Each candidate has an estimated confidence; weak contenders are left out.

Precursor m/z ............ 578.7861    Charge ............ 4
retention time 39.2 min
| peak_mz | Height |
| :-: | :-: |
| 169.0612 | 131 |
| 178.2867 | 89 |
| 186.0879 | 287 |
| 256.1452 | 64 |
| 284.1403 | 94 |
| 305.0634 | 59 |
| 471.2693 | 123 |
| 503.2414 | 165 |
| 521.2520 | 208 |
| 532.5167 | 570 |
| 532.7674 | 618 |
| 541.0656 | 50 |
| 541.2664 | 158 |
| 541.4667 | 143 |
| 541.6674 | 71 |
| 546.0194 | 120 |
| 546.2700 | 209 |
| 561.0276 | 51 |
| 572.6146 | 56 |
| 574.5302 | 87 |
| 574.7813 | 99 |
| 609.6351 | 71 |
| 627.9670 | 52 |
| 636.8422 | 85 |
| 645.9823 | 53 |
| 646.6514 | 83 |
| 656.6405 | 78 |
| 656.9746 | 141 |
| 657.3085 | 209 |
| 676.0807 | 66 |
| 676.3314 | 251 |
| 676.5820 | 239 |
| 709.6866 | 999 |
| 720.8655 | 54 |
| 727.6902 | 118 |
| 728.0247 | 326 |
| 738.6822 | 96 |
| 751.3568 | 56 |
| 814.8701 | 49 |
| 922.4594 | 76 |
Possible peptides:
1. ANPWQQFAETHNKGDRVEGK: low, 60%
Ions assigned: 709.6866 [y18³⁺], 532.7674 [y18⁴⁺ iso1], 532.5167 [y18⁴⁺], 186.0879 [b2], 169.0612 [b2-NH3], 574.7813 [parent-NH3⁴⁺ iso1], 574.5302 [parent-NH3⁴⁺], 922.4594 [y16²⁺], 720.8655 [y13²⁺], 561.0276 [y19⁴⁺]

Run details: The sample was obtained from Escherichia coli. The sample: fraction: peptide SEC fraction 10. enzyme=trypsin. How were the spectra acquired? On Orbitrap Fusion Lumos, using HCD.